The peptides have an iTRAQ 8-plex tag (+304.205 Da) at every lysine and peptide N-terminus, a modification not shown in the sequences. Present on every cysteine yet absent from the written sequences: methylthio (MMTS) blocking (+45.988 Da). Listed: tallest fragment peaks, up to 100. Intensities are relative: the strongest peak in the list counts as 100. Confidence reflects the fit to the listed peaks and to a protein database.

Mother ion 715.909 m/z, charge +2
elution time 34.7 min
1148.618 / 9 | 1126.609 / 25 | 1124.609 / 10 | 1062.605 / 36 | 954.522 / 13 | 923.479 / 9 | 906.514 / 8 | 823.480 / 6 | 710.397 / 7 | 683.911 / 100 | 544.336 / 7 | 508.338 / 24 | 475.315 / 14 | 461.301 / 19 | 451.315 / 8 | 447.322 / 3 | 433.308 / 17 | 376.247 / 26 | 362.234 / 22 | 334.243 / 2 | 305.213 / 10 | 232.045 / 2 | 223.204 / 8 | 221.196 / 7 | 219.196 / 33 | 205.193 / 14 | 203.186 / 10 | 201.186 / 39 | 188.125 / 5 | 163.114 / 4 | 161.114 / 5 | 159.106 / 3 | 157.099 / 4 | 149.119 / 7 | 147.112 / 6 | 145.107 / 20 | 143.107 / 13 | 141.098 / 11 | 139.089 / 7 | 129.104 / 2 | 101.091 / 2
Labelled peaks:
451.315 → y1
508.338 → y2
710.397 → y4
823.480 → y5
362.234 → b1
461.301 → b2
923.479 → b6
906.514 → y6-CH4SO
544.336 → b3-CH4SO
433.308 → a2
683.911 → parent-CH4SO^2
305.213 → whole tag
Peptide call: GVM[Oxidation]LSDGK
Confidence: 99%
Chemical formula: C47[13C]14H107N15[15N]2O19S; Calculated monoisotopic mass: 1429.8060 Da; Matched intensity: 41%; Observed mass: 1429.803 Da; Order not shown by the fragments: S5-D6

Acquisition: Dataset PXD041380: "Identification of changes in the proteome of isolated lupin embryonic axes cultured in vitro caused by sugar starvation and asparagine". The study covers Lupinus albus and Lupinus mutabilis. Conditions of this sample: material: embryonic axes; time: 96 h in vitro culture; medium: Heller medium. The proteins were cleaved with trypsin. Analysis was carried out on Q Exactive.